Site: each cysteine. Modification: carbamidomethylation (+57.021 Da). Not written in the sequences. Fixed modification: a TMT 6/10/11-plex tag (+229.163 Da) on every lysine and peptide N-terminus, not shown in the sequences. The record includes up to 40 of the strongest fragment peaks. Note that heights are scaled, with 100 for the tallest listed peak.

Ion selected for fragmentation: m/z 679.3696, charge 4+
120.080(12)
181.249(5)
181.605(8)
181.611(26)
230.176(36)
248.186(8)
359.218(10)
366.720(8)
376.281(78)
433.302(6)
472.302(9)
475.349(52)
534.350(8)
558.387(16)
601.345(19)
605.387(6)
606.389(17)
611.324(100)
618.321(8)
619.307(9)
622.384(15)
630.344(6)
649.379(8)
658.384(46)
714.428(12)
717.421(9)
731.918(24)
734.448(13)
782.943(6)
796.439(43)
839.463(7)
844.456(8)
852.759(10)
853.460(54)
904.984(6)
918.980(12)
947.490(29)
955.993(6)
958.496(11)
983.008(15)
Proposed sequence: EIELEDKFENM[Oxidation]GAQMVK
Certainty: fair, 75%
Runners-up: EIELEDKFENMGAQM[Oxidation]VK, speculative, 25%
Positional isomers that this scan does not fully resolve.
Protein match: Chaperonin GroEL (groEL, P0A6F7)
Annotation for the first candidate: {"376.281": "y1", "475.349": "y2", "606.389": "y3", "734.448": "y4", "359.218": "b1", "472.302": "b2", "601.345": "b3", "714.428": "b4", "958.496": "b6", "658.384": "b7 2+", "731.918": "b8 2+", "796.439": "b9 2+", "853.460": "b10 2+", "717.421": "y4-NH3", "649.379": "b7-H2O 2+", "844.456": "b10-H2O 2+", "120.080": "immonium F"}

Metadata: The sample is from Escherichia coli. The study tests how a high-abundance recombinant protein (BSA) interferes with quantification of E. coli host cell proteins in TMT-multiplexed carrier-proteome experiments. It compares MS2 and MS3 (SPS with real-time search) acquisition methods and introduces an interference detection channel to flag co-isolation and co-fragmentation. Proteins were proteolysed with trypsin. Instrument = Orbitrap Fusion; fragmentation = HCD.